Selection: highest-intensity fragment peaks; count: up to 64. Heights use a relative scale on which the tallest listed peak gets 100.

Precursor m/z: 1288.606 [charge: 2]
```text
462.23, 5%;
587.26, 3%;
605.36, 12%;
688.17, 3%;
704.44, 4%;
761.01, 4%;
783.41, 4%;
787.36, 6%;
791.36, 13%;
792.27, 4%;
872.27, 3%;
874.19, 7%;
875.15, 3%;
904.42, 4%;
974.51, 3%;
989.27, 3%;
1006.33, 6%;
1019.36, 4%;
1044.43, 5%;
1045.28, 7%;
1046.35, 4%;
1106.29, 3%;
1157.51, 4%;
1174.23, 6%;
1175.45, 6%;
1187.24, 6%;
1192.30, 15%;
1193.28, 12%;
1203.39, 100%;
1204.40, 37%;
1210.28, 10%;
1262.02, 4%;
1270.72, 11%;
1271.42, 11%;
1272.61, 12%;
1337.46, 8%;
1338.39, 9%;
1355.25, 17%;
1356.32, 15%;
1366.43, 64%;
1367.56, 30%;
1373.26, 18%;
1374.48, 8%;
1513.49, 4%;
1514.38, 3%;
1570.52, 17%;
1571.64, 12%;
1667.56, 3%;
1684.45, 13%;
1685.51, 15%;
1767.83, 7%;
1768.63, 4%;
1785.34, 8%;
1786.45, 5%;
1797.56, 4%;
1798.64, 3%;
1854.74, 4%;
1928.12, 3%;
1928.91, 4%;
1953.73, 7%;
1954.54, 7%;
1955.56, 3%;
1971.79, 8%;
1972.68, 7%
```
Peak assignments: 462.23 y3+; 605.36 y4+; 791.36 y6+; 904.42 y7+; 1019.36 y8+; 1106.29 y9+; 1203.39 y10+; 1366.43 y11+; 1513.49 y12+; 1570.52 y13+; 1684.45 y14+; 1797.56 y15+; 1006.33 b9+; 1210.28 b11+; 1373.26 b12+; 1785.34 b16+; 1971.79 b18+; 1667.56 y14-NH3+; 761.01 b7-H2O+; 874.19 b8-H2O+; 989.27 b9-NH3+; 1045.28 b10-H2O+; 1192.30 b11-H2O+; 1355.25 b12-H2O+; 1854.74 b17-H2O+; 1953.73 b18-H2O+; 792.27 y6+ 13C; 875.15 b8-H2O+ 13C; 1193.28 b11-H2O+ 13C; 1204.40 y10+ 13C; 1356.32 b12-H2O+ 13C; 1367.56 y11+ 13C; 1514.38 y12+ 13C; 1571.64 y13+ 13C; 1685.51 y14+ 13C; 1786.45 b16+ 13C; 1798.64 y15+ 13C; 1972.68 b18+ 13C
Best candidate: SVSLTC(cam)MINGFYPSDISVE(me)WEK 75%; SVSLTC(cam)MINGFYPSDISVEWE(me)K 10%
Localization is not certain.

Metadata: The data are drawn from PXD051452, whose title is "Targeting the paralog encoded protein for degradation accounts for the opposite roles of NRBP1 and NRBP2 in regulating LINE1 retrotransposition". Taxon: Homo sapiens. Protein cleavage by trypsin. MS2 resolution: low (0.5 m/z tolerance).